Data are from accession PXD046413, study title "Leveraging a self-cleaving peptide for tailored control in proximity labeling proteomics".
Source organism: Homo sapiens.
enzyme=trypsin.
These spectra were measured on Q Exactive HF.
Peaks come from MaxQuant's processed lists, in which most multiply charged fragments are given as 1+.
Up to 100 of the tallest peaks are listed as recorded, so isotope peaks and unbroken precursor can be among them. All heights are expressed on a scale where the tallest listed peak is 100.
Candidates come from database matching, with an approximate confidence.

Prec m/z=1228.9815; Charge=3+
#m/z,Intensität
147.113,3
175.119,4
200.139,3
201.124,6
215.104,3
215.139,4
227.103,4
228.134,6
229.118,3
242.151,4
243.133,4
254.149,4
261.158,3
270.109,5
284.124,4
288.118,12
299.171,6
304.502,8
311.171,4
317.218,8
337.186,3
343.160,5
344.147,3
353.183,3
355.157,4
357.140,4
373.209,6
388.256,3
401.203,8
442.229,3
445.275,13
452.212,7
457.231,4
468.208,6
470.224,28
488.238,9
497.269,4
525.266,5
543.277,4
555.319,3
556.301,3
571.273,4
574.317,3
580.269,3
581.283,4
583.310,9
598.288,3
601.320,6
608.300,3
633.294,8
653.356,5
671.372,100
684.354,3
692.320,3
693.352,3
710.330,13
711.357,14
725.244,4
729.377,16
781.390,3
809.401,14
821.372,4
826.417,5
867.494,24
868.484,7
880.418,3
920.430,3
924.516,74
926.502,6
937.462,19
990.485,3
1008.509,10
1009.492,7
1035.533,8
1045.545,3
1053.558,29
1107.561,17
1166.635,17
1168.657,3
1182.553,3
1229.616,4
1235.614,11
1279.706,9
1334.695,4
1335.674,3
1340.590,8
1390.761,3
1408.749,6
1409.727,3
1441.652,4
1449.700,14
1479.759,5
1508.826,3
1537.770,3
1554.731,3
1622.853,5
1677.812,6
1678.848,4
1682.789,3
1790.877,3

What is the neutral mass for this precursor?
Neutral mass: 3683.923 Da; formula: (m/z − 1.00728) × 3.

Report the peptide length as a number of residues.
Length: 36 residues.

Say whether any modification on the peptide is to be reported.
No modification to report.

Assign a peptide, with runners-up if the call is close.
- ATDLSIQPPSADLEVQAVQVDVELLEGPVPEGAGLK (99%)

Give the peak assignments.
147.11 = y1; 200.14 = internal-VQ-CO; 201.12 = internal-LS; 215.10 = internal-VD; 215.14 = internal-LE-CO; 227.10 = internal-PE; 228.13 = internal-VQ; 229.12 = internal-DL; 242.15 = internal-IQ; 243.13 = internal-LE; 254.15 = internal-GPV; 270.11 = b3-H2O; 284.12 = internal-EGP; 288.12 = b3; 299.17 = internal-VQA; 317.22 = y3; 343.16 = internal-QVD; 344.15 = internal-DVE; 353.18 = internal-PPSA; 373.21 = a4; 388.26 = y4; 401.20 = b4; 442.23 = internal-VQVD; 445.28 = y5; 457.23 = internal-DLEV; 468.21 = internal-PPSAD; 470.22 = b5-H2O; 488.24 = b5; 525.27 = internal-PEGAGL; 556.30 = y6-H2O; 574.32 = y6; 583.31 = b6-H2O; 601.32 = b6; 653.36 = y7-H2O; 671.37 = y7; 711.36 = b7-H2O; 729.38 = b7; 809.40 = b8-NH3; 826.42 = b8; 867.49 = y9; 924.52 = y10; 1035.53 = y11-H2O; 1053.56 = y11; 1166.64 = y12; 1390.76 = y14-H2O; 1408.75 = y14; 1537.77 = b15; 1622.85 = y16

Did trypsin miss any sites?
There are none.